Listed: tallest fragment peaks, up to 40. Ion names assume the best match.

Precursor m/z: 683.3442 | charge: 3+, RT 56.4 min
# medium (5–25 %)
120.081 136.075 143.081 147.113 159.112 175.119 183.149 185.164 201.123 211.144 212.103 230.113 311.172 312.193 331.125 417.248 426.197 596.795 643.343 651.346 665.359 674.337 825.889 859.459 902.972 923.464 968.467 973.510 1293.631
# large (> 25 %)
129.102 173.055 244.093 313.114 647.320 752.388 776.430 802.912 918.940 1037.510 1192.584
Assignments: 147.113 y1 | 1192.584 y10 | 596.795 y10^2+ | 1293.631 y11 | 647.320 y11^2+ | 752.388 y13^2+ | 802.912 y14^2+ | 859.459 y15^2+ | 902.972 y16^2+ | 173.055 b2 | 244.093 b3 | 331.125 b4 | 129.102 y1-18 | 313.114 b4-18 | 426.197 b5-18 | 183.149 internal PI-28 | 201.123 internal SI | 211.144 internal PI | 312.193 internal ITP | 136.075 imm(Y)
Possible identities: {"DGASITPITPAEKEAEYQK": 0.90}
Chemical formula: C89H142N22O33 | Calculated mass: 2047.0110 Da | Precursor error: -0.1 ppm | Intensity explained: 54% | Observed mass: 2047.011 Da

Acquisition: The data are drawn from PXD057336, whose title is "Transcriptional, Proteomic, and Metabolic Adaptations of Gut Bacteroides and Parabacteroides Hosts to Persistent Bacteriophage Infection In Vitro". Proteolytic enzyme: trypsin. Peptides were fragmented with HCD and the spectra were recorded on Orbitrap Exploris 480.